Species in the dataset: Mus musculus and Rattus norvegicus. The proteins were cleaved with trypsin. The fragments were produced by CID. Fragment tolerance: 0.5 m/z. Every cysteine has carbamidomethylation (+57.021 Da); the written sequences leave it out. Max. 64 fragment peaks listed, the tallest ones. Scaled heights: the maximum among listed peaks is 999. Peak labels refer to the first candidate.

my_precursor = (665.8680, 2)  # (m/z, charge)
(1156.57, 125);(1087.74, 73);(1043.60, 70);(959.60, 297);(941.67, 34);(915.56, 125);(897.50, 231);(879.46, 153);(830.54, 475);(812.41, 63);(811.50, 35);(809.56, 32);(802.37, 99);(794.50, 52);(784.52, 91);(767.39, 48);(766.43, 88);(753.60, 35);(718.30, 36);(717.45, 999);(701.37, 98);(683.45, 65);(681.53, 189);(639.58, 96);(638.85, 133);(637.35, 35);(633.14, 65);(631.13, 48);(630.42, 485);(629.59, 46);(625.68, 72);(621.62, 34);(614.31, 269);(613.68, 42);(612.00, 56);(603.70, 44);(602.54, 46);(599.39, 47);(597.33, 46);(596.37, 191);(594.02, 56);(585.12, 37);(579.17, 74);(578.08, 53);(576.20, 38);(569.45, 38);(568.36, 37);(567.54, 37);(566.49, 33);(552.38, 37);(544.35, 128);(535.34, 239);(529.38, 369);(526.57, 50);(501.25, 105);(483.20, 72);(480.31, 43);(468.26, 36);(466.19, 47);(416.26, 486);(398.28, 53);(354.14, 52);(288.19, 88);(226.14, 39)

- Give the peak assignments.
  b3-H2O at 226.14 | y2 at 288.19 | b4-H2O at 354.14 | y3-H2O at 398.28 | y3 at 416.26 | y8++ at 480.31 | b5-H2O at 483.20 | b5 at 501.25 | y4 at 529.38 | y9-H2O++ at 535.34 | y9++ at 544.35 | y10++ at 594.02 | b6-H2O at 596.37 | b6 at 614.31 | y5 at 630.42 | y11++ at 637.35 | b7-H2O at 683.45 | b7 at 701.37 | y6 at 717.45 | y6 isotope at 718.30 | b8-H2O at 784.52 | b8 at 802.37 | y7 at 830.54 | b9-H2O at 897.50 | b9 at 915.56 | y8 at 959.60 | b10 at 1043.60 | y9 at 1087.74 | b11 at 1156.57

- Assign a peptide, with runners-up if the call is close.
  GSVQELSTIQIR, probability 99%

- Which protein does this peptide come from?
  A-type voltage-gated potassium channel KCND2 (Kcnd2, Q9Z0V2, Mus musculus), residues 551 to 562 (not unique: other genes encoding it, 1).

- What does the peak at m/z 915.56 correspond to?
  m/z 915.56: b9, the first 9 residues (GSVQELSTI), charge 1+.

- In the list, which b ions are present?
  b5, b6, b7, b8, b9, b10 and b11.

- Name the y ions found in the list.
  y2, y3, y4, y5, y6, y7, y8, y9, y10 and y11.